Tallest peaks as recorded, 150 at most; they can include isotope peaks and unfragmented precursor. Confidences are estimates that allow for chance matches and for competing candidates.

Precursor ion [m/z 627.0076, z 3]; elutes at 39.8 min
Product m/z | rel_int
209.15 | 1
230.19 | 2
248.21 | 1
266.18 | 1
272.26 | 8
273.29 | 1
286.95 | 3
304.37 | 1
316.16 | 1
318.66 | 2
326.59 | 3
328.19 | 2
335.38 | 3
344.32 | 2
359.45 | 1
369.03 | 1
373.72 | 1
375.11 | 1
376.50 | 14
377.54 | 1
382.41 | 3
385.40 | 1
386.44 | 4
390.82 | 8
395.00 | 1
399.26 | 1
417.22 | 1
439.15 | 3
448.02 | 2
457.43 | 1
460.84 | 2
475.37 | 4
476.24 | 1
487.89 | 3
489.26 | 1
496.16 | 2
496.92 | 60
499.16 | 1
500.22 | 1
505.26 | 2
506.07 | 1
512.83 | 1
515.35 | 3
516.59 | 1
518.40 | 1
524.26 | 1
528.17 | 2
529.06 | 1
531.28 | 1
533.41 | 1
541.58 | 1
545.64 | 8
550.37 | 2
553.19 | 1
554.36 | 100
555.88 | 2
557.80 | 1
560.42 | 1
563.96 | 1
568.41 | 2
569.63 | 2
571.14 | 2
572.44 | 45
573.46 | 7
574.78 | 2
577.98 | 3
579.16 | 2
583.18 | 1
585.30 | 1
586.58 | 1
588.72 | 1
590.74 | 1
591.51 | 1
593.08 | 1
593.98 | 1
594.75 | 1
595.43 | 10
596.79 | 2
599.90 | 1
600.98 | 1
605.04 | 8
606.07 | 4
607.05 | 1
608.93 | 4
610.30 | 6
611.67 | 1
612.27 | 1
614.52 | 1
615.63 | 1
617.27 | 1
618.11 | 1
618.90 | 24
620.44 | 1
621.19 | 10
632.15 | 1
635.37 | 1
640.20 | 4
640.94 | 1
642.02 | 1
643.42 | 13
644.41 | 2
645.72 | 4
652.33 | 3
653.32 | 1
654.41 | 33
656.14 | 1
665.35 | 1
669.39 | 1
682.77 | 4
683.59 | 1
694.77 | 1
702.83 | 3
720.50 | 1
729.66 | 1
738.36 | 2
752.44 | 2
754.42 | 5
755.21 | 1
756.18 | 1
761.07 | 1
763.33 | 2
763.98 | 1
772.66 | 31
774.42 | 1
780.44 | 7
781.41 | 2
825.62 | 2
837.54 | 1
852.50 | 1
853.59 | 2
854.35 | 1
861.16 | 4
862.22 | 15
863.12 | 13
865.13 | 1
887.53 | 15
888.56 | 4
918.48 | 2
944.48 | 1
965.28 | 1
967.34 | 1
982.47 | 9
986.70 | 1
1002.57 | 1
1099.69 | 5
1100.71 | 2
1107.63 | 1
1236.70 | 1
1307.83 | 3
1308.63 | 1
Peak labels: 554.36 (b7++ or y3-H2O) | 496.92 (b6++) | 572.44 (y3) | 654.41 (b9++) | 772.66 (y5) | 618.90 (b8++) | 887.53 (y6) | 376.50 (y1) | 643.42 (y4) | 621.19 (precursor-H2O+++) | 545.64 (b7-H2O++) | 390.82 (b4++) | 573.46 (y3 13C) | 780.44 (b4) | 754.42 (y5-H2O) | 1099.69 (y8) | 888.56 (y6 13C) | 475.37 (y2) | 386.44 (b1) | 652.33 (b3) | 286.95 (y3++) | 702.83 (b10++) | 515.35 (b2) | 1307.83 (b9) | 644.41 (y4 13C) | 781.41 (b4 13C) | 1100.71 (y8 13C) | 377.54 (y1 13C) | 476.24 (y2 13C) | 653.32 (b3 13C) | 1308.63 (b9 13C)
Candidates, best first:
1) (+229.16)-REHQPDDEAPVK(+229.16), probability 0.99
Modified residues: a TMT 6/10/11-plex tag on the N-terminus and a TMT 6/10/11-plex tag on K12; Formula: C75[13C]8H133N21[15N]2O26; Precursor error: +0.5 ppm; Share of listed intensity explained: 66%; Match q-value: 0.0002; Organism: Paratrimastix pyriformis; Neutral mass: 1878.001 Da

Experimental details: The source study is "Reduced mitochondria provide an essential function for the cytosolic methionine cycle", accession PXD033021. Organism of origin: Paratrimastix pyriformis. The sample: material: cells; tmt channels: differential centrifugation subcellular fractions (LOPIT). Protease for the digest: trypsin. Tandem mass spectra were obtained on Orbitrap Fusion by means of CID fragmentation. The fragment scans are low resolution (about ±0.5 m/z).